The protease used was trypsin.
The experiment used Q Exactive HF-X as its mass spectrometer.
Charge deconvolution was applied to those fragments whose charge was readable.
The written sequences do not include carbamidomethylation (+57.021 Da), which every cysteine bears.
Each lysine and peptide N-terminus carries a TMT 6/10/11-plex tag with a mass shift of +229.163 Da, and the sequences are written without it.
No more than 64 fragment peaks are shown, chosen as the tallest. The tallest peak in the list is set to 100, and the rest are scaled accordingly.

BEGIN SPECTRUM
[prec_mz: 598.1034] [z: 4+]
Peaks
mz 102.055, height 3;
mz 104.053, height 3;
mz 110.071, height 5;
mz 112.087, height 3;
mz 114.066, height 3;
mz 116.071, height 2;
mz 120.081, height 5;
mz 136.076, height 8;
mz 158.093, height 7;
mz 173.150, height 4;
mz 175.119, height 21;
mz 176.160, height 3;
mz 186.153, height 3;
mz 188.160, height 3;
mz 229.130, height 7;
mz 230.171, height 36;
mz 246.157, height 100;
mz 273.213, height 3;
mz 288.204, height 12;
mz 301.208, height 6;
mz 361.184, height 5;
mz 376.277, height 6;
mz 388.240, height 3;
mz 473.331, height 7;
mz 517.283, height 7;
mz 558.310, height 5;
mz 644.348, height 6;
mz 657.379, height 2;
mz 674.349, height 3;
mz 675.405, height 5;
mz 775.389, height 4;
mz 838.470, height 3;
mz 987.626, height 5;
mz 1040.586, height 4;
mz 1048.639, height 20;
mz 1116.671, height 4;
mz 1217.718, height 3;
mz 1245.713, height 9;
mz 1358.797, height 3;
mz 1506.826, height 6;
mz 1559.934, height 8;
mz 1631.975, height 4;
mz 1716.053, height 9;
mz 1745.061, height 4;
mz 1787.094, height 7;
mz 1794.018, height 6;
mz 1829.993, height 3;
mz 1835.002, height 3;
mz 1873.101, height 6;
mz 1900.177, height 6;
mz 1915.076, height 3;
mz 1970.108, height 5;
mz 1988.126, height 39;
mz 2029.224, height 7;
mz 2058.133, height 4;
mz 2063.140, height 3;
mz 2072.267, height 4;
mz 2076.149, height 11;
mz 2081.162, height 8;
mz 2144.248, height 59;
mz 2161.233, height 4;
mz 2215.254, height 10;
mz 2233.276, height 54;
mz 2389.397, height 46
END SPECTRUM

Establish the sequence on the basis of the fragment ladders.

At charge 4+, a precursor m/z of 598.1034 gives a neutral mass of 2388.384 Da.

y series, C-terminal end first, starting from the mass of water plus a proton (19.018):
y1 175.119: +156.101 = R
y2 246.157: +71.038 = A
y3 361.184: +115.027 = D
y(n) 674.349: +313.165 = residues not identified by this step
Remaining mass between the last y ion and MH+: 1715.04 = residues not identified by this step

Reading from the N-terminal end, the b series starts at a proton (1.007):
b1 301.208: +300.201 = A with the terminal +229.16
b2 388.240: +87.032 = S
b3 517.283: +129.043 = E
b5 987.626: +470.343 = perhaps K(+229.16) + L/I (order unknown)
b6 1116.671: +129.045 = E
b7 1245.713: +129.042 = E
b8 1358.797: +113.084 = L/I
b9 1716.053: +357.256 = K(+229.16)
b10 1787.094: +71.041 = A
b11 1900.177: +113.083 = L/I
b12 2029.224: +129.047 = E
b13 2144.248: +115.024 = D
MH+ - H2O - last b ion: 227.13 = perhaps A + R, or L/I + N, or Q + V (order unknown)

What the steps support is ASE[470.343]EELKALEDAR; they leave the rest open. Read L as L or I.

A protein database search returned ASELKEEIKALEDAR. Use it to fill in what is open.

470.343: LK(+229.16), 470.342 by calculation
Whole peptide: calculated 2388.383 Da, measured 2388.384.

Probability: 99%
Peak labels:
* 175.119 = y1
* 246.157 = y2
* 361.184 = y3
* 674.349 = y6
* 301.208 = b1
* 388.240 = b2
* 517.283 = b3
* 987.626 = b5
* 1116.671 = b6
* 1245.713 = b7
* 1358.797 = b8
* 1716.053 = b9
* 1787.094 = b10
* 1900.177 = b11
* 2029.224 = b12
* 2144.248 = b13
* 158.093 = y1-NH3
* 229.130 = y2-NH3
* 273.213 = a1
* 1217.718 = a7
* 2389.397 = p
* 102.055 = immonium E
* 112.087 = immonium R-NH3
* 230.171 = cleaved tag